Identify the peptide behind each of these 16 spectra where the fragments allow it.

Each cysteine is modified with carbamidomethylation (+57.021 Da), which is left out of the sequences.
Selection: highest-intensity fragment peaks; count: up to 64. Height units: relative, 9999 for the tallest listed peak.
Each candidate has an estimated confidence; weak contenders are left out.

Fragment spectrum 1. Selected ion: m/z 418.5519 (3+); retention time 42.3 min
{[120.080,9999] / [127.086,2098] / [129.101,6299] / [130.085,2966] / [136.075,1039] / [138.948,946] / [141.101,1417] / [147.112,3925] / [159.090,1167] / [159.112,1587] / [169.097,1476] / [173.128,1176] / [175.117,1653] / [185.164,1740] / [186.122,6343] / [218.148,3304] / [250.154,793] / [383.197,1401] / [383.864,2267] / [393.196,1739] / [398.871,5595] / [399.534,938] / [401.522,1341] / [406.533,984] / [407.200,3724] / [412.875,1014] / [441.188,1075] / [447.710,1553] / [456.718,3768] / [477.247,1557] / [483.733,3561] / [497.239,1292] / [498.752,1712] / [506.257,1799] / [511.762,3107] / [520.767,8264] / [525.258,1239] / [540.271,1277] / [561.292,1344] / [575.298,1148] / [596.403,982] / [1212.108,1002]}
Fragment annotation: none made
Sequence: not identified

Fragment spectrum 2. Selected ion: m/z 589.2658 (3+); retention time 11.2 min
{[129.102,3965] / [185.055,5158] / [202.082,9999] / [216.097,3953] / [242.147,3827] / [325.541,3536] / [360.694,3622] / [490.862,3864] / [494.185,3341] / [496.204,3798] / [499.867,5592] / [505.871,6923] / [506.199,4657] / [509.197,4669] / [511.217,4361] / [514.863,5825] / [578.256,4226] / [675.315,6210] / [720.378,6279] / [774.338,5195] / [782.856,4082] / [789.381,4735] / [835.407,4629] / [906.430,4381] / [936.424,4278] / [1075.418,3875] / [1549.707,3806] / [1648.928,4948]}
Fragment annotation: 720.378 y6, 360.694 y6(2+), 835.407 y7 +D, 906.430 y8 +A, 675.315 y13(2+), 782.856 y15(2+) +NT, 202.082 b2 +SN, 129.102 y1-H2O, 774.338 y15-NH3(2+), 185.055 b2-NH3
Sequence: SNNTGNTGNADSGSWRK (90%)

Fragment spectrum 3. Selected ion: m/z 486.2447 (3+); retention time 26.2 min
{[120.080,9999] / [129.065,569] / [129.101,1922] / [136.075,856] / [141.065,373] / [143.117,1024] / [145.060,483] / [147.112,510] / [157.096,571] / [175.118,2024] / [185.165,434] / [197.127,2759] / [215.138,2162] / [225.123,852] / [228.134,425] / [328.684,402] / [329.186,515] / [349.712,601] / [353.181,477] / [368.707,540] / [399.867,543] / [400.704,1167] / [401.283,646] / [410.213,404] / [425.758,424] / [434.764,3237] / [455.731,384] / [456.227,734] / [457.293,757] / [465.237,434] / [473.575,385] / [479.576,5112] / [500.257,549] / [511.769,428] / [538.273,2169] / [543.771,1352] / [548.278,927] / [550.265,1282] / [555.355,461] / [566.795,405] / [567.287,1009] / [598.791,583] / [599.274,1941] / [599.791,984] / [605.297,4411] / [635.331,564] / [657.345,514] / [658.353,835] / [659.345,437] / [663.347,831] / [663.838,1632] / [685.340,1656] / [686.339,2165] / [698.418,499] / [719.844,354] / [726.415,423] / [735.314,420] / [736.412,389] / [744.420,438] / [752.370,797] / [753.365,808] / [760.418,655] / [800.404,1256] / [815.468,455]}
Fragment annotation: 175.118 y1 +R, 550.265 y4 +LM(ox)D, 663.347 y5 +I, 800.404 y6 +H, 400.704 y6(2+), 500.257 y8(2+) +AQ, 543.771 y9(2+) +S, 736.412 y6-CH4SO, 368.707 y6-CH4SO(2+), 455.731 y7-H2O(2+), 456.227 y7-NH3(2+), 511.769 y9-CH4SO(2+), 598.791 y10-H2O(2+), 225.123 b2-H2O, 353.181 b3-H2O, 215.138 a2
Sequence: ELQSAQHILM(ox)DR (95%)

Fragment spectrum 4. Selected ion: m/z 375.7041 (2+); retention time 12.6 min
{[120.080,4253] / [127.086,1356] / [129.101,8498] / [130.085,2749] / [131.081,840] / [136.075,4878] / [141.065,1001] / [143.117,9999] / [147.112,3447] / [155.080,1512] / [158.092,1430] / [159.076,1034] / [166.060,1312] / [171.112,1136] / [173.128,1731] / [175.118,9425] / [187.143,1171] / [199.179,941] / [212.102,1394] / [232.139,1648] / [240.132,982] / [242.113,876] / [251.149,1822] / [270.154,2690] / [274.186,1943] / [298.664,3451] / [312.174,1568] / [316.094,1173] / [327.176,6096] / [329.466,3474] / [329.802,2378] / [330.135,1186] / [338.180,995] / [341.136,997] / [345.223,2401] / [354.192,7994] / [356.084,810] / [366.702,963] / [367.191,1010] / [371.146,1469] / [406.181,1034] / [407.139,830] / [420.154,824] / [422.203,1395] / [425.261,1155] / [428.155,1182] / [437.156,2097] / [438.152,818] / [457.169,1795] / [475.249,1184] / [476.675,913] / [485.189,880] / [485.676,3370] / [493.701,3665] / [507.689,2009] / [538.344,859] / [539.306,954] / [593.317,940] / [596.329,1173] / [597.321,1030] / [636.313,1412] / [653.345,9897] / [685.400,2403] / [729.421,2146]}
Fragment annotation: none made
Sequence: no peptide assigned

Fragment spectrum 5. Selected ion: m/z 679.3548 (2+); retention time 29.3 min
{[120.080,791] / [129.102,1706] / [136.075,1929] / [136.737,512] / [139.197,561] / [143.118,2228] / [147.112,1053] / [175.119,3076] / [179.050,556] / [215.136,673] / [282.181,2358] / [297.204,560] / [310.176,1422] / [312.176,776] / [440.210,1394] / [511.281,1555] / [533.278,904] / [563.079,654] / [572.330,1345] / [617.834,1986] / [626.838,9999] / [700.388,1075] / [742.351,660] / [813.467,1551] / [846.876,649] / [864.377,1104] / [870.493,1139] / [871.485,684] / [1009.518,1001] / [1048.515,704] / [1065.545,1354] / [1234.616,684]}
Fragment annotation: none made
Sequence: no peptide assigned

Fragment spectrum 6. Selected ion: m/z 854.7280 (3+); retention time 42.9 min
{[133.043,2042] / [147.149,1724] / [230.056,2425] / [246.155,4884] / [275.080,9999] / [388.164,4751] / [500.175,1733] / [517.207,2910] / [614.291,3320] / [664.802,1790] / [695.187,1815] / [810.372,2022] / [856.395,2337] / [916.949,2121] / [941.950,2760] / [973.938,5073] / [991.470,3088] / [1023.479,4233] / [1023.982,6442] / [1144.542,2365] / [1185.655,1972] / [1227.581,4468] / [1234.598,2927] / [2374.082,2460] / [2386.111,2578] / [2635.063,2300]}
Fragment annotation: 246.155 y2 +AR, 1227.581 y11, 614.291 y11(2+), 973.938 y17(2+), 1023.479 y18(2+) +V, 1144.542 y20(2+) +LE, 275.080 b2 +CN, 388.164 b3 +L, 517.207 b4 +E, 941.950 y17-CH4SO(2+), 500.175 b4-NH3, 133.043 a1, 1023.982 y18(2+) M+1
Sequence: CNLEVDFDQLTPM(ox)KPQPGDDAR (90%)

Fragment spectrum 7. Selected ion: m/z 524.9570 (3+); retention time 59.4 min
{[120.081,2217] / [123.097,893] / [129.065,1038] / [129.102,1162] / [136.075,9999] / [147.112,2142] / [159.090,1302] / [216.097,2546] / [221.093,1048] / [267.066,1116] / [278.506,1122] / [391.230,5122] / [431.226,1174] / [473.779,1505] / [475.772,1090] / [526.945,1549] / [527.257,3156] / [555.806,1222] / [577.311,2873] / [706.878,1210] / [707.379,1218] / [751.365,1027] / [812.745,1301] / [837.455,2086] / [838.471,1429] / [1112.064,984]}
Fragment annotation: none made
Sequence: unassigned

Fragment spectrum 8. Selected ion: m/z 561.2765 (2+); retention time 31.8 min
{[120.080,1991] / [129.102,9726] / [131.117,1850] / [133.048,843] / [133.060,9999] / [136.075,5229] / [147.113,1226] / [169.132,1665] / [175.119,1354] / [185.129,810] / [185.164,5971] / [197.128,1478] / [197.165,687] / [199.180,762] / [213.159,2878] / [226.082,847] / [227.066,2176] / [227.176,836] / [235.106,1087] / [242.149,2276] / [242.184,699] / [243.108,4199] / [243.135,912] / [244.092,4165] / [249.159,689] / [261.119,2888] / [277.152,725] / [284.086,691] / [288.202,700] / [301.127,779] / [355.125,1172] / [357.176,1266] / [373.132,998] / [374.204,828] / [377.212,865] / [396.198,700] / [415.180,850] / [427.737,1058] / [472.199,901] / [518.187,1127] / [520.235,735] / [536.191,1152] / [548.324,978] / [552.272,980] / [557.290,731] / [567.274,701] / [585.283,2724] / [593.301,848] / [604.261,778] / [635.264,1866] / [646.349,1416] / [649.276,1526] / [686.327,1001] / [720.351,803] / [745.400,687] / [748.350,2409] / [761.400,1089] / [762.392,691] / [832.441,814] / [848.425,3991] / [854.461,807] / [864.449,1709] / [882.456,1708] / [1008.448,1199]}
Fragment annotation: 133.060 y1 +N, 261.119 y2 +Q, 374.204 y3 +L, 213.159 b2 +VI, 585.283 b6, 748.350 b7 +Y, 243.108 y2-H2O, 244.092 y2-NH3, 357.176 y3-NH3, 520.235 y4-NH3, 567.274 b6-H2O, 185.164 a2, 557.290 a6, 720.351 a7, 552.272 precursor-H2O(2+), 373.132 int. EGDA, 415.180 int. IEGD, 136.075 immonium Y
Sequence: VIEGDAYLQN (85%) or other (15%)

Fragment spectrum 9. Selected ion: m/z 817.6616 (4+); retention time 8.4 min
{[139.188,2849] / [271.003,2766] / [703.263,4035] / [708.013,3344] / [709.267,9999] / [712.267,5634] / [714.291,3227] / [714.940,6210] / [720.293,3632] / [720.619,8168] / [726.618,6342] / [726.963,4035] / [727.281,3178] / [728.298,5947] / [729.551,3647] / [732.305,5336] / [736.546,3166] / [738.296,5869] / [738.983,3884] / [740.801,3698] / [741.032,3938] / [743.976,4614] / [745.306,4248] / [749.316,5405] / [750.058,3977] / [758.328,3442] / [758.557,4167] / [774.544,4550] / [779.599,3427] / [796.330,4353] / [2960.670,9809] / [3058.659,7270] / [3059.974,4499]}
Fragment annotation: none made
Sequence: not identified

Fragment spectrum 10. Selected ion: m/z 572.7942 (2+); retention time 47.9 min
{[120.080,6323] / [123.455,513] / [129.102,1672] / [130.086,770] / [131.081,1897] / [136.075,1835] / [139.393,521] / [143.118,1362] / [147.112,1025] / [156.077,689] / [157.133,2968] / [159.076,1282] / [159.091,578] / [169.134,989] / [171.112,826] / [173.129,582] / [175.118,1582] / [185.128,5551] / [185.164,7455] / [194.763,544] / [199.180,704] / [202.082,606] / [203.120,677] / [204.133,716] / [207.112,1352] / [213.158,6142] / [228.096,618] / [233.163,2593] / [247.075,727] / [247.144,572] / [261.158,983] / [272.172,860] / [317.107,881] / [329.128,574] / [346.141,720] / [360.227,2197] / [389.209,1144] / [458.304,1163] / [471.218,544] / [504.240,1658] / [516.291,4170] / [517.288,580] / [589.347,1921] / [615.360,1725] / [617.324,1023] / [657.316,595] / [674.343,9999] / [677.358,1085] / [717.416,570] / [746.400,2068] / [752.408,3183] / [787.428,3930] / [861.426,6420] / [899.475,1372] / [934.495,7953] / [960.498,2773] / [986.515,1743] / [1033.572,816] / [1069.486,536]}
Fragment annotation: 175.118 y1 +R, 458.304 y4 +AVL, 589.347 y5 +M, 752.408 y6 +Y, 899.475 y7 +F, 986.515 y8 +S, 159.076 b2 +SA, 228.096 b3-H2O, 131.081 a2, 120.080 immonium F, 136.075 immonium Y
Sequence: SASFYMAVLR (95%)

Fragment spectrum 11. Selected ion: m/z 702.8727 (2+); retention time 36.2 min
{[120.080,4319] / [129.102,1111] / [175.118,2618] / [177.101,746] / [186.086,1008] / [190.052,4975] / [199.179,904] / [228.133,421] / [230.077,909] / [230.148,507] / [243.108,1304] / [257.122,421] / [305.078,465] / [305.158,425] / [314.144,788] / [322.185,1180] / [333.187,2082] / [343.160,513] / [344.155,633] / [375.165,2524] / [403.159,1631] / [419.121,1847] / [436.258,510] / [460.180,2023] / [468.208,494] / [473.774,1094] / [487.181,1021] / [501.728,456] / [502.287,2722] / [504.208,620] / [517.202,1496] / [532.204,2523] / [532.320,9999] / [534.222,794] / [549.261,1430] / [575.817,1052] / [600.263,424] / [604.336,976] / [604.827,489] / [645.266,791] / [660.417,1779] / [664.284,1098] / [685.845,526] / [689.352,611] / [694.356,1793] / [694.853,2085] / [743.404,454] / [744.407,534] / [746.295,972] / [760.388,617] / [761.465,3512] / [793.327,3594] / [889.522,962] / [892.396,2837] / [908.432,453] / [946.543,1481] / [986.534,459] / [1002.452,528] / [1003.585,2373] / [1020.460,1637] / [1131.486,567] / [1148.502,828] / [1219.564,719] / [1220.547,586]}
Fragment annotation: none made
Sequence: no reliable match

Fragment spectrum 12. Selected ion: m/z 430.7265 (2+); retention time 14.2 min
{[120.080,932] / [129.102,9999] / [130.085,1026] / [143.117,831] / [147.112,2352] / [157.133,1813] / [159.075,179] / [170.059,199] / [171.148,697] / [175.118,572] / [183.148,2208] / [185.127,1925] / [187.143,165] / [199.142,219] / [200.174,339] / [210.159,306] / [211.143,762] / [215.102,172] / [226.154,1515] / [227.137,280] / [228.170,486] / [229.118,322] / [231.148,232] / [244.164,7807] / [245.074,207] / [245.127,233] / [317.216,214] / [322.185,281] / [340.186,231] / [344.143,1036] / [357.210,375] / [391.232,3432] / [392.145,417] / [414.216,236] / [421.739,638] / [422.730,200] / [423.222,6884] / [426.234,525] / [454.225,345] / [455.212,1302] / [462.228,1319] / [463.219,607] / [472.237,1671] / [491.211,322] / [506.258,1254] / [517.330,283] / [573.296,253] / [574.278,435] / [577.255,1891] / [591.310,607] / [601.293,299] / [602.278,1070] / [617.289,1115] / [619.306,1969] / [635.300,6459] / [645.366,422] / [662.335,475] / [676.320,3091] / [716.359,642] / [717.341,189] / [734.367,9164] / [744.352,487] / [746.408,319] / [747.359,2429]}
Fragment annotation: 175.118 y1 +R, 462.228 y4 +SAE, 577.255 y5 +D, 676.320 y6 +V, 747.359 y7 +A, 185.127 b2 +IA, 157.133 a2
Sequence: IAVDSAER (85%) or other (15%)

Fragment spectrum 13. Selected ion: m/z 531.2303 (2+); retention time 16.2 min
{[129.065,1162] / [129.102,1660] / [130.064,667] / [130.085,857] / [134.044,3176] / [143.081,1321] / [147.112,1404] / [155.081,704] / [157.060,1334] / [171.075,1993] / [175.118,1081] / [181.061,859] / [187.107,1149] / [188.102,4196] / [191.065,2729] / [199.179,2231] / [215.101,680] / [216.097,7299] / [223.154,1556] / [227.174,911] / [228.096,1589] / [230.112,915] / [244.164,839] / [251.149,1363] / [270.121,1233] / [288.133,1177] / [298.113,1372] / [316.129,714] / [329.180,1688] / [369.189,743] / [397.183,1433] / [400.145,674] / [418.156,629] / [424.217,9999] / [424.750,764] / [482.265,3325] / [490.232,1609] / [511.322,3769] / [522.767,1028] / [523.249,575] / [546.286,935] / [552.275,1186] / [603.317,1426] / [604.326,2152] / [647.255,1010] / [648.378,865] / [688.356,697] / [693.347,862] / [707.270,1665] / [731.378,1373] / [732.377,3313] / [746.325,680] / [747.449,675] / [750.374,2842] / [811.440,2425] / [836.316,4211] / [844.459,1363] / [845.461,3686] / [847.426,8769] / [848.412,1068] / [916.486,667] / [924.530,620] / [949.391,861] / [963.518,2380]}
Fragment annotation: none made
Sequence: unassigned

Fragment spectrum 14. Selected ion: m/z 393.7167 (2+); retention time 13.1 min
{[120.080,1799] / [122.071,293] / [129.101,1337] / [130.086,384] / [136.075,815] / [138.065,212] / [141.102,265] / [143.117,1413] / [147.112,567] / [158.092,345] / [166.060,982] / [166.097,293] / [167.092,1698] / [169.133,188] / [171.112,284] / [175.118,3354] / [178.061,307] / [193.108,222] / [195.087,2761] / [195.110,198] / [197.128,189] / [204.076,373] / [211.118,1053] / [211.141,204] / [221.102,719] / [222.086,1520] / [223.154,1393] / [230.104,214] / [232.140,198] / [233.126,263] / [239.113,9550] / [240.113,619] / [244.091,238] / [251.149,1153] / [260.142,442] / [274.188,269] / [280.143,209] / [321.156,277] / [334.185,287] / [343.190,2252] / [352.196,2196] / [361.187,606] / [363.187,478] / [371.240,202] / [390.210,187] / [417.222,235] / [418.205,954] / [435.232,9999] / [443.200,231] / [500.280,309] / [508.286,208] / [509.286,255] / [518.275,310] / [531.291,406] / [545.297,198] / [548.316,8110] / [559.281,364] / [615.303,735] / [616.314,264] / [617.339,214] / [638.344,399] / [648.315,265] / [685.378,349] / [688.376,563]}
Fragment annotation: none made
Sequence: unidentified

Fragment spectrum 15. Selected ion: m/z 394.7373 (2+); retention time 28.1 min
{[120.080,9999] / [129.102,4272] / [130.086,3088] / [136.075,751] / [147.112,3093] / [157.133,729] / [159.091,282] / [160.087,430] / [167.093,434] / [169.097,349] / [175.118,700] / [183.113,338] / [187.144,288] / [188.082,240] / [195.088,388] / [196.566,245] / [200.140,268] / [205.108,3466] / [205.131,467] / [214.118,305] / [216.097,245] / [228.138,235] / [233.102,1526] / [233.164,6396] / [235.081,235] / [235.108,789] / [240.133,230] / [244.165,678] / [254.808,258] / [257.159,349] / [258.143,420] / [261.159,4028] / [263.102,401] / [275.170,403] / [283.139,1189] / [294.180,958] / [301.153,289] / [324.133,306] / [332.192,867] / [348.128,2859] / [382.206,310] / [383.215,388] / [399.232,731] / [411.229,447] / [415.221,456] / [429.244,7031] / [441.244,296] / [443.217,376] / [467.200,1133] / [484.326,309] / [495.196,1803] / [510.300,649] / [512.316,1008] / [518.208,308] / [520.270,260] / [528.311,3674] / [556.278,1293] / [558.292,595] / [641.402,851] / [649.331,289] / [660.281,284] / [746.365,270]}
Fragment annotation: 147.112 y1 +K, 275.170 y2 +Q, 332.192 y3 +G, 429.244 y4 +P, 528.311 y5 +V, 641.402 y6 +L, 261.159 b2 +FL, 129.102 y1-H2O, 130.086 y1-NH3, 257.159 y2-H2O, 258.143 y2-NH3, 233.164 a2, 283.139 int. PGQ, 382.206 int. VPGQ, 120.080 immonium F
Sequence: FLVPGQK (98%)

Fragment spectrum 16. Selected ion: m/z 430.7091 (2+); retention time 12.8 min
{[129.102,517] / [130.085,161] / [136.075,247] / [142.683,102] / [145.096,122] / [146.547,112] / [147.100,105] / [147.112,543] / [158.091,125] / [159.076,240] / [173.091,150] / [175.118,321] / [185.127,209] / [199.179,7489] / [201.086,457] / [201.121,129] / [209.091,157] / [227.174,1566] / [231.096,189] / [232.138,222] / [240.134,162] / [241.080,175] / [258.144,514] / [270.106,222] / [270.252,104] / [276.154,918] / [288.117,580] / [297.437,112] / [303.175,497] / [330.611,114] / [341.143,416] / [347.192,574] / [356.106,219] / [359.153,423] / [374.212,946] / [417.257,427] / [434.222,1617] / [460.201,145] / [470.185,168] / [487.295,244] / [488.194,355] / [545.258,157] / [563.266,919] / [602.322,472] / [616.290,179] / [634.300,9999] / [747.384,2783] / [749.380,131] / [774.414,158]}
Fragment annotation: 175.118 y1 +R, 232.138 y2 +G, 303.175 y3 +A, 374.212 y4 +A, 487.295 y5 +L, 602.322 y6 +D, 158.091 y1-NH3, 241.080 b2-H2O, 356.106 b3-H2O, 231.096 a2
Sequence: EEDLAAGR (90%)

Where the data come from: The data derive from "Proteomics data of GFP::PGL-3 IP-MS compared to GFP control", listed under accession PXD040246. The sample was sourced from Caenorhabditis elegans. Sample conditions: material: embryos; treatment: heat stress (26 °C); extract: GFP-Trap immunoprecipitation. Protease: trypsin. The measurements used Orbitrap Exploris 480 as the mass spectrometer and HCD for fragmentation.